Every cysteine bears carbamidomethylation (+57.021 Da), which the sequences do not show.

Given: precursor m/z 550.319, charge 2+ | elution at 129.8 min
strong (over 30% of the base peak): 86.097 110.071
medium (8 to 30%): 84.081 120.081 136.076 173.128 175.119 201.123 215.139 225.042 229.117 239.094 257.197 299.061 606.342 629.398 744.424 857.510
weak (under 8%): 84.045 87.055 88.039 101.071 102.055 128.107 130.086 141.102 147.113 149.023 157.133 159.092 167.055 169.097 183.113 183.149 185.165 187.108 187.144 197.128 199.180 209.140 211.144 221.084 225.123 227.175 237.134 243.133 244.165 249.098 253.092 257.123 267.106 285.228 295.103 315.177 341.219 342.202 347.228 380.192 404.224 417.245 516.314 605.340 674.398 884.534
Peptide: EIIDLVLER (almost certain, 99%)
Mods: none
Theoretical neutral mass: 1098.6285 Da
Explained intensity: 39%
Bond coverage: 6 of 8
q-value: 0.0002
Protein's organism: Schistosoma mansoni
Neutral mass: 1098.623 Da
Identified fragments: 84.045 = immonium E-H2O; 86.097 = immonium L/I; 88.039 = immonium D; 102.055 = a1+; 175.119 = y1+; 215.139 = a2+; 225.123 = b2-H2O+; 243.133 = b2+; 342.202 = IID internal; 417.245 = y3+; 516.314 = y4+; 629.398 = y5+; 744.424 = y6+; 857.510 = y7+

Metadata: The analysed material came from Schistosoma mansoni. Recorded for this sample: material: male head; time: adult, 45 days after mouse infection; sex: male. Enzyme used for proteolysis: trypsin.